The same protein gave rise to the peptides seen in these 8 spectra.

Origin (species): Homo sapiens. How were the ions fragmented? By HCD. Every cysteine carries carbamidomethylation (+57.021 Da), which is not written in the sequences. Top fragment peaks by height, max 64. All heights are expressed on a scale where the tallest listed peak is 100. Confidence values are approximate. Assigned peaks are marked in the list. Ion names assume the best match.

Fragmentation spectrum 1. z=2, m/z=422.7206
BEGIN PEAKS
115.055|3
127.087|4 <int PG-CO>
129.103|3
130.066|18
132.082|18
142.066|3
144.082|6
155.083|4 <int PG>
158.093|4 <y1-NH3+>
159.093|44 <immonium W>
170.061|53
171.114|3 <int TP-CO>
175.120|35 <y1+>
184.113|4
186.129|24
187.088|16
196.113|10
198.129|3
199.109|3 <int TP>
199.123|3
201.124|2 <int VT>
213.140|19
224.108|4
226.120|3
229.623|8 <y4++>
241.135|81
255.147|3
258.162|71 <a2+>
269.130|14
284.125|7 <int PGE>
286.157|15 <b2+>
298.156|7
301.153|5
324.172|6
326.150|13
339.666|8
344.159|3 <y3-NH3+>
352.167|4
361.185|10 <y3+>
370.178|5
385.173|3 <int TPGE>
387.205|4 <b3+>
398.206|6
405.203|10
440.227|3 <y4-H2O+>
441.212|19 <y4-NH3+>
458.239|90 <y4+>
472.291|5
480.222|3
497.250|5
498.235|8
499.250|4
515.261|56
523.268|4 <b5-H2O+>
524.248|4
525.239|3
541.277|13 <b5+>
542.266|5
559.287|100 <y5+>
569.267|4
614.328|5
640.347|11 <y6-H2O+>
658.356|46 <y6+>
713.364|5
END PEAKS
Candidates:
  WVTPGER - secure

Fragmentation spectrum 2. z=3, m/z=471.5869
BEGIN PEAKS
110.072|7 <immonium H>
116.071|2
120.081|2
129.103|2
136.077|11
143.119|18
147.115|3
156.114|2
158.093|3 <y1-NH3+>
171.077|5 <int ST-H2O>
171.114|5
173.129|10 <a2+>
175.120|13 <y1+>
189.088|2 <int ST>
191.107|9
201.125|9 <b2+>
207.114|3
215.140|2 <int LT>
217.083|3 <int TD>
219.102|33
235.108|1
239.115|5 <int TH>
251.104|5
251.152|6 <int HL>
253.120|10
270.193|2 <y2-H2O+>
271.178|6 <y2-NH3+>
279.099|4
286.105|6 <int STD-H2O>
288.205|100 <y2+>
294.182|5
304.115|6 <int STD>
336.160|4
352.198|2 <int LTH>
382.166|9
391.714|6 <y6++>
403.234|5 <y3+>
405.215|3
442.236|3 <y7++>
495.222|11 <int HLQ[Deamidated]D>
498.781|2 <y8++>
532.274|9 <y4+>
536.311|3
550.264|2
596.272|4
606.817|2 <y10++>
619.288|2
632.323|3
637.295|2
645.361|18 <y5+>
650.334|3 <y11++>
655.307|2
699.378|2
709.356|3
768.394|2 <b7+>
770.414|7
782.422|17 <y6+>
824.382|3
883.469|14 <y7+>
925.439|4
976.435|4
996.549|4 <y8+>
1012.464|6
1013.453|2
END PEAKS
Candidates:
  ISTDLTHLQ[Deamidated]DLR - secure

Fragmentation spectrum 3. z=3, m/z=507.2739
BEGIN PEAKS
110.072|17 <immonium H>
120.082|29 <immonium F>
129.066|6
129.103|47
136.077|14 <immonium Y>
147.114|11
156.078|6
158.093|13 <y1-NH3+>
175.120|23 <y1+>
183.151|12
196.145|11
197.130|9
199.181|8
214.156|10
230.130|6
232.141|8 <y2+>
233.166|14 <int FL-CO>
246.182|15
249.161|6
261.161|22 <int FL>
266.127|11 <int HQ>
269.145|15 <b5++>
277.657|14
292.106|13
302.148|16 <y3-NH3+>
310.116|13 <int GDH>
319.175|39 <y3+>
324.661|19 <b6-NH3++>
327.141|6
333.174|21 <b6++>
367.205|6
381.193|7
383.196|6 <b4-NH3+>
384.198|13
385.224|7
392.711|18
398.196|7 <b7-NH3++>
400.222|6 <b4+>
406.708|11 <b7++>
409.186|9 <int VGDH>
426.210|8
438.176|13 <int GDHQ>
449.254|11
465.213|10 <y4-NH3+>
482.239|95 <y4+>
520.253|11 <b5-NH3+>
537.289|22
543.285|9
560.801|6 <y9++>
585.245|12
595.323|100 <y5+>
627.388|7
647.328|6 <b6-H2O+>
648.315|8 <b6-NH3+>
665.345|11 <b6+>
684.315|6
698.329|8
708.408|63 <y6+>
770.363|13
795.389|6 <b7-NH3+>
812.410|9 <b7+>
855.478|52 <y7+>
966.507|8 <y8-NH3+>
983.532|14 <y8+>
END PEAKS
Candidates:
  KVGDHQFLLYSGR - secure

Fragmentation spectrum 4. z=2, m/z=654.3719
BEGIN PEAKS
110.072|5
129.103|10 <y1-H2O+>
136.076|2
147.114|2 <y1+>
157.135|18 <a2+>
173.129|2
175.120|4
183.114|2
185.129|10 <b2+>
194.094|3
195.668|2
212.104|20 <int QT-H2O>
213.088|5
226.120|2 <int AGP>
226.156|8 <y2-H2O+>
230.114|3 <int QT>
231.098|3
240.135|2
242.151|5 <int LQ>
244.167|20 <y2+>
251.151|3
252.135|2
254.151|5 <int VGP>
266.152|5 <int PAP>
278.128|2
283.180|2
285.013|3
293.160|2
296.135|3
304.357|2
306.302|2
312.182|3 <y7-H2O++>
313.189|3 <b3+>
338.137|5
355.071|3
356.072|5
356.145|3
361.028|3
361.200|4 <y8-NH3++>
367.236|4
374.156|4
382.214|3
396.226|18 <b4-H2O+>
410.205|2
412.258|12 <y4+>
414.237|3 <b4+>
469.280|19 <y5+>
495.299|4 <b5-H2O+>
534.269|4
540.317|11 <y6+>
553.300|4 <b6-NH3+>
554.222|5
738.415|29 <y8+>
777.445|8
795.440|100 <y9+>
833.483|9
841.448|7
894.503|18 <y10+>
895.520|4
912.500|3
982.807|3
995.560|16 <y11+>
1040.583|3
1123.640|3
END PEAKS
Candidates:
  ALQTVGPTAGPAPK - secure

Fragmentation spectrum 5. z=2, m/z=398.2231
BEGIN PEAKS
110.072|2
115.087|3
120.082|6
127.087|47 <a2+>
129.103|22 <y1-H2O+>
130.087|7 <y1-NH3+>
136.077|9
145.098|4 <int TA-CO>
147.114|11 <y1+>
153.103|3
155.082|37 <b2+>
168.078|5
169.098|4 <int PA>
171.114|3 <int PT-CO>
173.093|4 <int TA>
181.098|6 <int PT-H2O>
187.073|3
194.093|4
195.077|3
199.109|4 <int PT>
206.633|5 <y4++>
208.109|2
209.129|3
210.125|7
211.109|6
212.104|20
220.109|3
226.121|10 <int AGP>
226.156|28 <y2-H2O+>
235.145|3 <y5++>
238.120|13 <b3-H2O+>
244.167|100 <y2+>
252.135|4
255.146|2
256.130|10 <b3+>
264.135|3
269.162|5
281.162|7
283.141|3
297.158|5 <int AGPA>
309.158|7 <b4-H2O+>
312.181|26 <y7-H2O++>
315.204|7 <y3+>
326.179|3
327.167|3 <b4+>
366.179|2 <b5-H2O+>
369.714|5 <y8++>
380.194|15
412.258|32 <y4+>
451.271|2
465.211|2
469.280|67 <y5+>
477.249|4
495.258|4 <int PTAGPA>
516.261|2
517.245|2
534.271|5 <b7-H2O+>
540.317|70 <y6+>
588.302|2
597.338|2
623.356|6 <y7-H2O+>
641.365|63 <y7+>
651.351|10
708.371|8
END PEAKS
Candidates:
  GPTAGPAPK - secure

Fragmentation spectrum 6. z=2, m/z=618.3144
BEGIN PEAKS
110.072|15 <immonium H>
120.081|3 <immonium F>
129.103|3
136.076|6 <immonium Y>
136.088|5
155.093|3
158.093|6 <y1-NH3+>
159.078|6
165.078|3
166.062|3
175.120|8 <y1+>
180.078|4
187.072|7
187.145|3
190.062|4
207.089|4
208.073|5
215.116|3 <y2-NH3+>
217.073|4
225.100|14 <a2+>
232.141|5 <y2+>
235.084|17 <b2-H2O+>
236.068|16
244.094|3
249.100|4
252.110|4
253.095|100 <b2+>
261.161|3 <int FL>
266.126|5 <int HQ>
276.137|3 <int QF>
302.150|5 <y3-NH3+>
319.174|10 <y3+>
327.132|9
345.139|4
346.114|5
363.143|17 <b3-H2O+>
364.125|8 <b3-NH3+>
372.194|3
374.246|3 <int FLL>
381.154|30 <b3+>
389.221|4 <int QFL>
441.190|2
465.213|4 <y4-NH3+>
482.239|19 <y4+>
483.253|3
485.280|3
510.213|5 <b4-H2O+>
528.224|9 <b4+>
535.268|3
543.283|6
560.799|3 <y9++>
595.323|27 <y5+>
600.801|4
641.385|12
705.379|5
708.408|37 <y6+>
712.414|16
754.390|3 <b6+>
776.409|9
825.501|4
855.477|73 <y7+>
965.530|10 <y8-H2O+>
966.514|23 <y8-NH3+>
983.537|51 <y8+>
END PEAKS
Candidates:
  DHQFLLYSGR - secure

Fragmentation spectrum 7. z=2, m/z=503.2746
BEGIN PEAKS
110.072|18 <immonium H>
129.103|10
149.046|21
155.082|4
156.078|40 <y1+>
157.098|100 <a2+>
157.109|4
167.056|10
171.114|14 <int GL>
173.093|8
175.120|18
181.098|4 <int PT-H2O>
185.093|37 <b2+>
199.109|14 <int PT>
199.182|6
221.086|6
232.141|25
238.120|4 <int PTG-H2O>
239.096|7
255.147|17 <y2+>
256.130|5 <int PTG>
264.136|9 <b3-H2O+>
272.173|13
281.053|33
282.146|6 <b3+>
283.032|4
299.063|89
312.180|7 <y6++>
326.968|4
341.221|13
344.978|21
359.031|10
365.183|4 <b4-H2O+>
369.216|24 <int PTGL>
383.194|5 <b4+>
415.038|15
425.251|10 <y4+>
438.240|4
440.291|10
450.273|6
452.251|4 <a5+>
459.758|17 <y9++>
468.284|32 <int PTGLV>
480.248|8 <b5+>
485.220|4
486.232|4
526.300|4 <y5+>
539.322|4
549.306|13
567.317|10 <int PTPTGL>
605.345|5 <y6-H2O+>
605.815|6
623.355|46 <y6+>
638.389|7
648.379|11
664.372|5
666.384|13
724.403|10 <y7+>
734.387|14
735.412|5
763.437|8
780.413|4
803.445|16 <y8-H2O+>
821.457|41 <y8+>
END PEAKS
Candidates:
  SPPTPTGLVH - secure

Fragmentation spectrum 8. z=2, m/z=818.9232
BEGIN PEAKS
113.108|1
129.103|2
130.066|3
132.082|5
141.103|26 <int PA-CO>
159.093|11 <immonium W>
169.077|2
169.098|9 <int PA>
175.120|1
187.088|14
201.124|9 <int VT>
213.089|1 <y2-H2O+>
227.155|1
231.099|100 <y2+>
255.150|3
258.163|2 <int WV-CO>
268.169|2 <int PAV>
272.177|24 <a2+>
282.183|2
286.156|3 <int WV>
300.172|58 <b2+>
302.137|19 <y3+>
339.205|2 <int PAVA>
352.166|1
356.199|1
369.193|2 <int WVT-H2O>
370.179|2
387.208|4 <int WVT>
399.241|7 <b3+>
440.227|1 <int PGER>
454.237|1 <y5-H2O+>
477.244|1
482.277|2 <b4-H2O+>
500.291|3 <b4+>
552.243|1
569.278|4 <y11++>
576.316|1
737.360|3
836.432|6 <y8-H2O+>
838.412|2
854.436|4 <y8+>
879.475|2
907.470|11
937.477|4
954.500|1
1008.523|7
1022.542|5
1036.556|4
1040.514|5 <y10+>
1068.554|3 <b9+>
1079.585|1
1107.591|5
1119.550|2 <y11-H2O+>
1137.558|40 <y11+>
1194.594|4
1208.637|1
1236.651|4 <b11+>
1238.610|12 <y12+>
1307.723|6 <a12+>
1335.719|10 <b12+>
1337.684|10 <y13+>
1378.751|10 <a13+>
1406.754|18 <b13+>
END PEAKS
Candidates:
  LWVTPGEREPAVAPD - secure

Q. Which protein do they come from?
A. Uncharacterized protein KIAA2013 (KIAA2013, Q8IYS2).

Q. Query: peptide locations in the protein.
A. LWVTPGEREPAVAPD (107-121), WVTPGER (108-114), ALQTVGPTAGPAPK (217-230), GPTAGPAPK (222-230), KVGDHQFLLYSGR (238-250), DHQFLLYSGR (241-250), SPPTPTGLVH (251-260), ISTDLTHLQDLR (557-568).

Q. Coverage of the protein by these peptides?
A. Coverage = 64/634 residues = 10%.